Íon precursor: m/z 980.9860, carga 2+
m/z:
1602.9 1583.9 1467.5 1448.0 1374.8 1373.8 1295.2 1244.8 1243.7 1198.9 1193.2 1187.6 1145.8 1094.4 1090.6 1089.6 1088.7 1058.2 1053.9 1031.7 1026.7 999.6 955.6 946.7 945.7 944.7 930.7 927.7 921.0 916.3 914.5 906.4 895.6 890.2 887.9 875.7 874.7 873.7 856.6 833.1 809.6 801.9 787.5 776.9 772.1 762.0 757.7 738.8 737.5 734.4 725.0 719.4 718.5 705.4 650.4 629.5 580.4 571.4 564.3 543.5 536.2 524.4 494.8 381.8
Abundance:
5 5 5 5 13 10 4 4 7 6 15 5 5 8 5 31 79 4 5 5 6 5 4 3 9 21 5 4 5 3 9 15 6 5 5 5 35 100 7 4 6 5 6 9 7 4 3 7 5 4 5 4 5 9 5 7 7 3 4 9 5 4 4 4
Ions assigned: 571.4 = b6-17, 718.5 = y6, 856.6 = b9-17, 873.7 = b9, 874.7 = b9+i, 927.7 = y8-17, 930.7 = b10, 944.7 = y8, 945.7 = y8+i, 999.6 = b11-18, 1031.7 = y9, 1088.7 = y10, 1089.6 = y10+i, 1243.7 = b13, 1244.8 = b13+i, 1373.8 = y13, 1374.8 = b14, 1583.9 = b16-18
Proposed peptide: GIGRGFGLDGSPEMVQNAR [near certain, 99%]
PTMs: none | Chemical formula: C82H133N27O27S | Calculated mass: 1959.9585 Da | Matched intensity: 57% | Bonds covered: 6 of 18 | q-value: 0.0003 | Observed mass: 1959.957 Da | Order not shown by the fragments: G1-F6, G7-D9, P12-E13, V15-R19

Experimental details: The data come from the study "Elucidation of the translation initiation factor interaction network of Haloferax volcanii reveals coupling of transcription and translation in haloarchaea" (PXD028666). The biological source of the sample is Haloferax volcanii. Conditions of this sample: material: cytoplasmic extract, nickel affinity eluate; extract: His6-tag co-affinity isolation, tryptic digest. Digestion was done with trypsin. Acquisition: CID on LTQ Orbitrap Velos. Expect fragment mass errors of up to 0.5 m/z.